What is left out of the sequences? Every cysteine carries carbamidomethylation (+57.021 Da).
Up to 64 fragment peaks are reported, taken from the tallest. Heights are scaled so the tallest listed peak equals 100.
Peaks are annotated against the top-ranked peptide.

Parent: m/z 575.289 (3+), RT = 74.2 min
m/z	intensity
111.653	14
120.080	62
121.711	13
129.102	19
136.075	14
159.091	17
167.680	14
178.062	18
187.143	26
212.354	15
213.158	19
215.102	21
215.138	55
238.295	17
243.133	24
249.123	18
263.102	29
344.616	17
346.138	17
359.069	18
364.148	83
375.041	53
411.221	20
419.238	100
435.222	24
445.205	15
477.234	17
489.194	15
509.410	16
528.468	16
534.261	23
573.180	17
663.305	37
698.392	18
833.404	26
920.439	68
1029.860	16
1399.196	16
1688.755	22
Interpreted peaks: y3 = 419.24, y8 = 920.44, F immonium = 120.08, a2 = 215.14, y5 = 663.31, y7 = 833.40, b2 = 243.13, y4 = 534.26, EDPF internal = 489.19, Y immonium = 136.08
Best candidate: LEYDAVISGIEDPFR [very likely]
Modified residues: none; Molecular formula: C78H118N18O26; Monoisotopic mass: 1722.8465 Da; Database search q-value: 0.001; Order not shown by the fragments: L1-E2, Y3-I7, G9-I10, P13-R15

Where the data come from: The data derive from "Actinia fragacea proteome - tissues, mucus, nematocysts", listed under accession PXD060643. Organism(s): Actinia fragacea. Recorded for this sample: extract: SDT buffer protein extract, trypsin digest. The protein sample was treated with trypsin for digestion. The peptides were measured on Q Exactive HF.